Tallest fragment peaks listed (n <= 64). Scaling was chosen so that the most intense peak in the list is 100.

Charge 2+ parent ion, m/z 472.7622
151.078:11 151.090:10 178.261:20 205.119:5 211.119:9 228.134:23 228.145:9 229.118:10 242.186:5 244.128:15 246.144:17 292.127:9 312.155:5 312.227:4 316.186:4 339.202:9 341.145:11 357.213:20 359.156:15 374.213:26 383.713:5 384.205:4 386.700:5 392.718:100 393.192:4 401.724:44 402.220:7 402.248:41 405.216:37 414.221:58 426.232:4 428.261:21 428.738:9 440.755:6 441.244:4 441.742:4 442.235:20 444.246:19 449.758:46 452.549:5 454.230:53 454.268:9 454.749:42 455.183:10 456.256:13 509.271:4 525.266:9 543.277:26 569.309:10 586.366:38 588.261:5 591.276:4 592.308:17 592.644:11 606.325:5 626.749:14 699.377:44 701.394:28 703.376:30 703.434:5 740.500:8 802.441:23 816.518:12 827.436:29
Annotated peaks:
| m/z | ion |
|---|---|
| 246.144 | y2 +QV |
| 402.248 | y3 +R |
| 586.366 | y5 +IA |
| 701.394 | y6 +D |
| 802.441 | y7 +T |
| 401.724 | y7++ |
| 244.128 | b3 +AAT |
| 359.156 | b4 +D |
| 543.277 | b6 +IA |
| 699.377 | b7 +R |
| 827.436 | b8 +Q |
| 414.221 | b8++ |
| 228.134 | y2-H2O |
| 229.118 | y2-NH3 |
| 456.256 | y4-NH3 |
| 392.718 | y7-H2O++ |
| 341.145 | b4-H2O |
| 454.230 | b5-H2O |
| 525.266 | b6-H2O |
| 405.216 | b8-H2O++ |
| 228.145 | int(AR) |
Shortlist:
* AATDIARQV (99%)
Modifications: none | Explained intensity: 57% | Bond coverage: 6 of 8 | Observed mass: 943.510 Da | Order not fixed by the main ion series: I5-A6

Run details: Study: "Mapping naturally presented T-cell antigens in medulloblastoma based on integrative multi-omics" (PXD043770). The analysed material came from Homo sapiens. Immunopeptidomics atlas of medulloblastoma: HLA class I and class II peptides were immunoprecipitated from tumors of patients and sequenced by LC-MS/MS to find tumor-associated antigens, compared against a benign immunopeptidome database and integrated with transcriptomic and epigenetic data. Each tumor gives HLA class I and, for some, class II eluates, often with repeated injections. Sample conditions: material: brain tumor tissue; clinical group: medulloblastoma; extract: HLA class I immunoprecipitation (W6/32). These peptides were analyzed without prior protease digestion. Measured on Orbitrap Fusion Lumos (CID).